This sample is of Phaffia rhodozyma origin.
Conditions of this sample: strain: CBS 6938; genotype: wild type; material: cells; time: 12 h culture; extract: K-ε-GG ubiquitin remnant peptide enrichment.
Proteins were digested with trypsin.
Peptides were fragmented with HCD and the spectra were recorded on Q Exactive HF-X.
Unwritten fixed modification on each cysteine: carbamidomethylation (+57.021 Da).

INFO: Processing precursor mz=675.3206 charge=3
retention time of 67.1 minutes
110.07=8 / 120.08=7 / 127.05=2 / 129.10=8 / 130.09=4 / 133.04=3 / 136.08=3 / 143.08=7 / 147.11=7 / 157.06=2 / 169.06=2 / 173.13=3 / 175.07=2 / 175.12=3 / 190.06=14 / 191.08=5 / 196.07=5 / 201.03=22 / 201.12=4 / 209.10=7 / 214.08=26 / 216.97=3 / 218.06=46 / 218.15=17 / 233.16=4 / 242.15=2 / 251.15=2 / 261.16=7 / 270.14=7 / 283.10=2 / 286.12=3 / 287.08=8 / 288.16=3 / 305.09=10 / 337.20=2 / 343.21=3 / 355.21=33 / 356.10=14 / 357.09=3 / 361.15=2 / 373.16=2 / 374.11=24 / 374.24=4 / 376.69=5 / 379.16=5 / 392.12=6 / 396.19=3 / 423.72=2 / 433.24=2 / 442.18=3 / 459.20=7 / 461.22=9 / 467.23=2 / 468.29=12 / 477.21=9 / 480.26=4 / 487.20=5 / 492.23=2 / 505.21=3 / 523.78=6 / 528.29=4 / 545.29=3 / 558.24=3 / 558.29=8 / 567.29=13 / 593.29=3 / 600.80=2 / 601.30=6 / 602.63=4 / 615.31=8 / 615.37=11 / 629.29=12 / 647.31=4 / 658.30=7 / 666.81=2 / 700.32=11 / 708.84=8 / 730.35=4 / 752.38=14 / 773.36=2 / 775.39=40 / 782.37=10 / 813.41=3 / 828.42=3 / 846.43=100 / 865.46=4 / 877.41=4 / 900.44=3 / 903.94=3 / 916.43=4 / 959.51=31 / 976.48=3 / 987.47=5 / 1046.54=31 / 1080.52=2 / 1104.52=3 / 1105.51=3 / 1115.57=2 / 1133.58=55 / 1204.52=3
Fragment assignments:
y1 +R 175.12
y3 +PA 343.21
y5 +GQ 528.29
y7 +HS 752.38
y7++ 376.69
y8 +I 865.46
y8++ 433.24
y11++ +GFM 600.80
y13++ +TD 708.84
y14++ +F 782.37
y15+++ +K[+114.0429] 602.63
b3 +SMK[+114.0429] 461.22
y13-NH3++ 700.32
y14-H2O++ 773.36
a2 191.08
imm. H 110.07
imm. F 120.08
Candidate: SMK[+114.0429]FTDGFMIHSGQPAR (high)
Modifications: a diglycine remnant of ubiquitin on K3 | Molecular formula: C87H134N26O26S2 | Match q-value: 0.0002 | Organism: Phaffia rhodozyma
Probably co-isolated: GCSSIACFLHAK (2+, m/z 675.82): y1 147.11, b2 218.06, y2 218.15, b3 305.09, y3 355.21, b4 392.12, y4 468.29, b5 505.21, y6 775.39, y7 846.43, y8 959.51, y9 1046.54, y10 1133.58, b11 1204.52